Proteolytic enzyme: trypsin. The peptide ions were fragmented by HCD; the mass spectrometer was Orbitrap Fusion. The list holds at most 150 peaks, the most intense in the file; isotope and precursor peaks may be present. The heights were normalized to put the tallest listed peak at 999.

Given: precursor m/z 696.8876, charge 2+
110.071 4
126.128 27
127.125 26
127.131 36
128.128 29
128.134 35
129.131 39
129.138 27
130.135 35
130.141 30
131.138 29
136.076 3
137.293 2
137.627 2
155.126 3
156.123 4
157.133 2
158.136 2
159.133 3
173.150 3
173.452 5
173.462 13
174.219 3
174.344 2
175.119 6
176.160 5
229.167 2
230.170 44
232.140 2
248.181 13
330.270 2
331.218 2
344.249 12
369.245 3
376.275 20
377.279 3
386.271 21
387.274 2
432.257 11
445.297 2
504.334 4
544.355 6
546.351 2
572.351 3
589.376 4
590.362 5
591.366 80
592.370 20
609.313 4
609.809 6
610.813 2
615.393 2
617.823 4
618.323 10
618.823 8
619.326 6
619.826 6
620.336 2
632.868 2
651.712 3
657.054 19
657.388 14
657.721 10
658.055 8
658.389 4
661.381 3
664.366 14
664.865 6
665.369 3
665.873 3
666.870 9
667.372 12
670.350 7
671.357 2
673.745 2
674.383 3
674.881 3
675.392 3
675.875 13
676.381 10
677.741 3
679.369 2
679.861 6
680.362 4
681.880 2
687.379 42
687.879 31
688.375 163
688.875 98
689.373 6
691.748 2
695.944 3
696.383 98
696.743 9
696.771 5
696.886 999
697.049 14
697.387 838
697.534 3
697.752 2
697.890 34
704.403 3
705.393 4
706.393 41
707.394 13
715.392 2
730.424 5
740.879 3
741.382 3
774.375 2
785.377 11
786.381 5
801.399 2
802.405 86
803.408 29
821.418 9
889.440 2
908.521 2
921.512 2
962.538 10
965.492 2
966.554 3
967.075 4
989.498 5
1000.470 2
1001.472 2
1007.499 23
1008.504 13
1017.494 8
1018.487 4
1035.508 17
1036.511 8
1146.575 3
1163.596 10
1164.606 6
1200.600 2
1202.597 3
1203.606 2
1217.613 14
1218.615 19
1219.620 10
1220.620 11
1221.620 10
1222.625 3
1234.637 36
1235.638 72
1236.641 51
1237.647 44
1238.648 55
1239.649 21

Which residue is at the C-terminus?
K, lysine.

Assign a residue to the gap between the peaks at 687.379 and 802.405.
The match is aspartate (D): gap 115.026, residue mass 115.027.

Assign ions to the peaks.
precursor^2 696.886
precursor^2 isotope 697.387
precursor-17^2 688.375
precursor-17^2 isotope 688.875
b4 802.405
y3 591.366
intact tag 230.170
b3 687.379
y4 706.393
reporter ion 129.131
reporter ion 127.131
reporter ion 128.134
reporter ion 130.135
precursor^2 2nd isotope 697.890
reporter ion 130.141
reporter ion 131.138
b4 isotope 803.408
reporter ion 128.128
reporter ion 129.138
reporter ion 126.128
reporter ion 127.125
y6 1007.499
b1 386.271
y3 isotope 592.370
y1 376.275
y6 isotope 1008.504
y4 isotope 707.394
b4-17 785.377
y5 821.418
b6 1017.494
b3-17 670.350
a2 544.355
precursor-17^2 2nd isotope 689.373
b4-17 isotope 786.381
y6-18 989.498
y2 504.334
b2 572.351
y1 isotope 377.279
b6-17 isotope 1001.472
b3-17 isotope 671.357
b1 isotope 387.274
b5 889.440
b6-17 1000.470

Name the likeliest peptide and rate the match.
{"[TMT6plex]-RWDDSQK[TMT6plex]": "near certain"}